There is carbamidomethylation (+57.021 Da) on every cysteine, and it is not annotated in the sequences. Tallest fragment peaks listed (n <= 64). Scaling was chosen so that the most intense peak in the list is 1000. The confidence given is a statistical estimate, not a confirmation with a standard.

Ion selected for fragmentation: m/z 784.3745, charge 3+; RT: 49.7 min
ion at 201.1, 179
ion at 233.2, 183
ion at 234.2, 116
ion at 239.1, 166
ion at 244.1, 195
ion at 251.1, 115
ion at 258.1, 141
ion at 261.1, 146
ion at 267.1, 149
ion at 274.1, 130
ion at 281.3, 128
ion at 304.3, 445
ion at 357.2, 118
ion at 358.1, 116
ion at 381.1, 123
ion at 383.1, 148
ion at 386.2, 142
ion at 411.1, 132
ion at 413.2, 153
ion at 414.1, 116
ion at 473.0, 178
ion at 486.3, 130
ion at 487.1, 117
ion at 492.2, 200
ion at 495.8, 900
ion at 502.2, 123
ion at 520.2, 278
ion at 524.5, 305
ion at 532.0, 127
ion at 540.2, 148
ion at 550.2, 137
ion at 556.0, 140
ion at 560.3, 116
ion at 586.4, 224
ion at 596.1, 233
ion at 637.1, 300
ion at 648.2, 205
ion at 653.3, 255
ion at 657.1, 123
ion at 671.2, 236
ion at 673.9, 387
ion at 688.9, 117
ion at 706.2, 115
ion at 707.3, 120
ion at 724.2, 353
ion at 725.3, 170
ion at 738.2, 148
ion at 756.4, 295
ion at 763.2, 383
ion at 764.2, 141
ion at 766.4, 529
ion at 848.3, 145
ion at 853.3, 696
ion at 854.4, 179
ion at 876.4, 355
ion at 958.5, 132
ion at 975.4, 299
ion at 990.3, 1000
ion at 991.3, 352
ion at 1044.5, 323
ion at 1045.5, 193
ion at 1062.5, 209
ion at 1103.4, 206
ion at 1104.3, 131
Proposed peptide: (-17.03)-QGLTHQDIVSWIHEQYEER
Reliability: 99%
Molecular formula: C104H151N29O34 | Calculated monoisotopic mass: 2350.0978 Da | Explained intensity: 54% | Cleavages seen: 13 of 18 | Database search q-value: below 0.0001 | From protein: Uncharacterized protein YxnB (yxnB, O34704) | Location: 38-56
Interpreted peaks: 304.3 is y2; 383.1 is b4; 492.2 is a5; 495.8 is y7^2; 520.2 is b5; 532.0 is b10^2; 596.1 is y4; 648.2 is b6; 688.9 is y10^2; 707.3 is y5-NH3; 724.2 is y5; 725.3 is y5 iso1; 738.2 is y11^2; 763.2 is b7; 764.2 is b7 iso1; 853.3 is y6; 854.4 is y6 iso1; 876.4 is b8; 975.4 is b9; 990.3 is y7; 991.3 is y7 iso1; 1044.5 is b10-H2O; 1045.5 is b10-H2O iso1; 1062.5 is b10; 1103.4 is y8; 1104.3 is y8 iso1

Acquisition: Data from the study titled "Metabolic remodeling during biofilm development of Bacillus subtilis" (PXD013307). Sample species: Bacillus subtilis subsp. subtilis NCIB 3610 = ATCC 6051 = DSM 10. The sample: strain: NCIB 3610; material: pellicle biofilm cells; time: 28 h. The peptides result from digestion with trypsin. Which fragmentation method? HCD. Fragment m/z values are accurate only to about 0.5.